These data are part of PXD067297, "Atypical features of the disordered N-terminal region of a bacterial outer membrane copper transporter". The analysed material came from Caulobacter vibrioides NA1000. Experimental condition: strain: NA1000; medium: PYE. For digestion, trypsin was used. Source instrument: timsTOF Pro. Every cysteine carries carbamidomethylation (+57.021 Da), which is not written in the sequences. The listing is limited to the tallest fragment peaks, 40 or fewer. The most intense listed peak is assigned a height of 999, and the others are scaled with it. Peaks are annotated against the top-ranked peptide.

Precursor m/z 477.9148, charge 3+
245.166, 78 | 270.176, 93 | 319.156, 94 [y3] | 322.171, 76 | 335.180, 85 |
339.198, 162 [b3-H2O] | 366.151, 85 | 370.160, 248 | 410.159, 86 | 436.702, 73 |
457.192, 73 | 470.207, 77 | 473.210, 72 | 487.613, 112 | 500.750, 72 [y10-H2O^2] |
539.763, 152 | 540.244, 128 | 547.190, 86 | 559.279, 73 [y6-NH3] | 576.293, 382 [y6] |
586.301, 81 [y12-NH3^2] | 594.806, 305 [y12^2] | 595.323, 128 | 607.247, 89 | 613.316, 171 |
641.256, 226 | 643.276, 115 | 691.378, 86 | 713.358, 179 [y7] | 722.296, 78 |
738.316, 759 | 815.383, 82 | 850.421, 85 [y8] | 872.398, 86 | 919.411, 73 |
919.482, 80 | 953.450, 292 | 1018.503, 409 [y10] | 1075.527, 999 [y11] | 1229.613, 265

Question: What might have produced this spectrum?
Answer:
1. DKIGPAHHVSADGK | confident

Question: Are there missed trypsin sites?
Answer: Yes; the enzyme missed 1, after K2.

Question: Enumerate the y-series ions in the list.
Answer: y3, y6, y7, y8, y10, y11 and y12.

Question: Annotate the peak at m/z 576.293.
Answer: The peak at m/z 576.293 is the ion y6, which here means the last 6 residues (VSADGK), charge 1+.

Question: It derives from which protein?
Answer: NADH-quinone oxidoreductase chain E (nuoE, A0A0H3C808), residues 116 to 129.